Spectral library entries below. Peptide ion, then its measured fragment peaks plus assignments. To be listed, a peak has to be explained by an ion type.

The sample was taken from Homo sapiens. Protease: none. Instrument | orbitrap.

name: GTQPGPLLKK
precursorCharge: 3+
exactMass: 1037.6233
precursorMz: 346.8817
MZ: [74.061, 84.045, 84.081, 86.097, 129.102, 130.086, 141.066, 147.113, 159.076, 268.165, 269.124, 275.208, 299.717, 365.218, 388.292, 478.303, 598.428, 655.450, 752.501, 863.539]
intensity: [9, 17, 33, 33, 100, 17, 31, 31, 14, 9, 11, 16, 11, 6, 15, 9, 19, 61, 92, 51]
assignment: ["y1^2", "imm Q-NH3", "imm K-NH3", "imm L/I", "y1-H2O", "y1-NH3", "b2-H2O", "y1", "b2", "internal GPL", "b3-H2O", "y2", "y5^2", "internal PGPL", "y3", "internal PGPLL", "y5", "y6", "y7", "y8-NH3"]
Est. probability: 0.99

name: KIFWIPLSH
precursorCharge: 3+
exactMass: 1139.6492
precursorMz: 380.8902
MZ: [84.081, 86.097, 110.071, 120.081, 156.077, 159.092, 183.149, 211.144, 214.191, 225.098, 243.109, 298.176, 334.155, 338.181, 356.192, 371.243, 389.254, 435.234, 447.239, 453.245, 547.338, 575.333]
intensity: [21, 100, 14, 17, 32, 10, 4, 5, 4, 17, 42, 4, 14, 2, 12, 3, 3, 5, 2, 87, 21, 26]
assignment: ["imm K-NH3", "imm L/I", "imm H", "imm F", "y1", "imm W", "internal IP-CO", "internal IP", "a2", "y2-H2O", "y2", "internal PLS", "internal FW", "y3-H2O", "y3", "b3-H2O", "b3", "y4-H2O", "internal IFW", "y4", "a4", "b4"]
Est. probability: 0.99